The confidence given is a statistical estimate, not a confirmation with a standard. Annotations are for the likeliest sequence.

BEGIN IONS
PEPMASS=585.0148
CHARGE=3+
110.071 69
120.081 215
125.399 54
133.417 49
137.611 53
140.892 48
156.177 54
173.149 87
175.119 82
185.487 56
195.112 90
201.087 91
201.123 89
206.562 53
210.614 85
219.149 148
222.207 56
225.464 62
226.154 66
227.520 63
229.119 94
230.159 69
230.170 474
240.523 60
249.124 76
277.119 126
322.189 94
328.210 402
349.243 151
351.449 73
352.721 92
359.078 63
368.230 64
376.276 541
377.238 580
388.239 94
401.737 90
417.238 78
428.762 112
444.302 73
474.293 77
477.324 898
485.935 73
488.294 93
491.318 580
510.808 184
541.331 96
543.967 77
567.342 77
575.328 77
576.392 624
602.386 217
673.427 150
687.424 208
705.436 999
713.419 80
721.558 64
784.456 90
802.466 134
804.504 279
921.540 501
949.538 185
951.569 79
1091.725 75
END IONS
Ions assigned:
705.44 y4
477.32 y2
576.39 y3
376.28 y1
921.54 a6
230.17 intact tag
328.21 b4-H2O++
804.50 y5
602.39 b3
120.08 immonium F
687.42 y4-H2O
949.54 b6
673.43 b4
802.47 b5
277.12 internal-EF
229.12 internal-VE
201.09 internal-AE
401.74 b5++
784.46 b5-H2O
201.12 internal-VT
951.57 y6
249.12 internal-EF-CO
230.16 y2-H2O++
Proposed peptide: FPK(tmt)AEFVEVTK(tmt) [high, 99%]
Modified residues: a TMT 6/10/11-plex tag on K3 and a TMT 6/10/11-plex tag on K11
Monoisotopic mass: 1752.0228 Da
Precursor error: -0.1 ppm
Matched intensity: 61%
Cleavages seen: 8 of 10
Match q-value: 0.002
Protein: Albumin (ALB, P02769)
Protein positions: 246-256
Organism: Bos taurus
Observed mass: 1752.023 Da
Residues whose order the peaks leave open: F1-K3

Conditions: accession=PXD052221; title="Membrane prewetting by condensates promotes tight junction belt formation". The sample is from Canis lupus familiaris. Conditions of this sample: strain: MDCK-II. The proteins were cleaved with trypsin. Mass spectrometer: Orbitrap Fusion Lumos.